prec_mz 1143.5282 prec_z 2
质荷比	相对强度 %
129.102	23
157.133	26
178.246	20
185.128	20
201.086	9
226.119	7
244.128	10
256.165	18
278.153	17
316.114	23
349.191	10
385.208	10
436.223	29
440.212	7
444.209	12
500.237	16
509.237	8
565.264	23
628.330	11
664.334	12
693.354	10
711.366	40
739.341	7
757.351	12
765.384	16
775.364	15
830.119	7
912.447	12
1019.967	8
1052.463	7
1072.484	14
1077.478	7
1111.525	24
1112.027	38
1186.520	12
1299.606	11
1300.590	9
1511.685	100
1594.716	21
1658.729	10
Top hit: AIAEDKM[Oxidation]PDLNC[Carbamidomethyl]FTVESAMK
Match probability: 0.99
PTMs: oxidation on M7 and carbamidomethylation on C12
Monoisotopic mass: 2285.0378 Da
Mass error: +1.8 ppm
Bonds covered: 16 of 19
Protein: Large ribosomal subunit protein uL11 (rplK, A0A0H5B2V0)
Organism: Prevotella intermedia
Observed mass: 2285.042 Da
Interpreted peaks: y(1)-18 (129.10), a(2) (157.13), b(2) (185.13), int(AE) (201.09), int(DK) (244.13), b(3) (256.17), y(2) (278.15), int(AED) (316.11), y(3) (349.19), b(4) (385.21), y(4) (436.22), int(PDLN) (440.21), int(AEDK) (444.21), b(5) (500.24), y(5) (565.26), b(6) (628.33), y(6) (664.33), b(7)-64 (711.37), b(7)-18 (757.35), y(7) (765.38), b(7) (775.36), y(8) (912.45), y(9) (1072.48), parent-64(2+) (1111.53), parent-64(2+) M+1 (1112.03), y(10) (1186.52), y(11) (1299.61), y(13) (1511.69), y(14)-64 (1594.72), y(14) (1658.73)

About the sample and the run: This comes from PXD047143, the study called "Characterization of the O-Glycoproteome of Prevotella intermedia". The sample is from Prevotella intermedia ATCC 25611 = DSM 20706. Conditions of this sample: strain: ATCC 25611. Digest: trypsin. The peptides were measured on Orbitrap Fusion Lumos.